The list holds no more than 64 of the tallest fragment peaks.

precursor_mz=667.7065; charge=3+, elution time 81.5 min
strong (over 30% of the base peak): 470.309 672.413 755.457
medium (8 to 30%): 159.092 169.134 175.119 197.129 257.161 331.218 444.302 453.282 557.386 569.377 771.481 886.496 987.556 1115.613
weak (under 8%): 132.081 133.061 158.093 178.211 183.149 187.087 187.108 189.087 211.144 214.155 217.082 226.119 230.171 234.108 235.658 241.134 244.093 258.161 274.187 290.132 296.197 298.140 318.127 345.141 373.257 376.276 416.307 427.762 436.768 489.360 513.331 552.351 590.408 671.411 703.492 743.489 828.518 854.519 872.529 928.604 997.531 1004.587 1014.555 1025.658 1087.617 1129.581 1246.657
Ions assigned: 672.413 b4 | 470.309 y4 | 755.457 y6 | 159.092 immonium W | 771.481 b5 | 569.377 y5 | 444.302 b2 | 175.119 y1 | 987.556 b7 | 557.386 b3 | 453.282 y4-NH3 | 197.129 internal VP | 886.496 y7 | 331.218 b1 | 169.134 internal VP-CO | 257.161 y2-NH3 | 1115.613 b8 | 872.529 b6 | 296.197 internal VPV | 217.082 internal TD | 244.093 internal DQ | 230.171 whole tag | 997.531 y8-NH3 | 1014.555 y8 | 274.187 y2 | 318.127 internal MW | 416.307 a2 | 290.132 internal MW-CO | 743.489 a5 | 345.141 internal TDQ | 235.658 y4²⁺ | 854.519 b6-H2O | 1129.581 y9 | 158.093 y1-NH3 | 1246.657 b9 | 1087.617 a8 | 552.351 y5-NH3 | 189.087 internal TD-CO | 373.257 y3
Putative peptide: [+229.1629]-TILDVTDQMWVPVVR (99%)
Intensity explained: 84%
Backbone bonds with an ion: 14 of 14
From protein: Phosphoglycerate mutase 2 (Pgam2, O70250)
Location: 69-83
Taxon: Mus musculus

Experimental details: The sample was taken from Mus musculus. Sample details: run type: fraction series; material: tibialis anterior muscle. The proteins were cleaved with trypsin. MS instrument: LTQ Orbitrap Elite | fragmentation: HCD.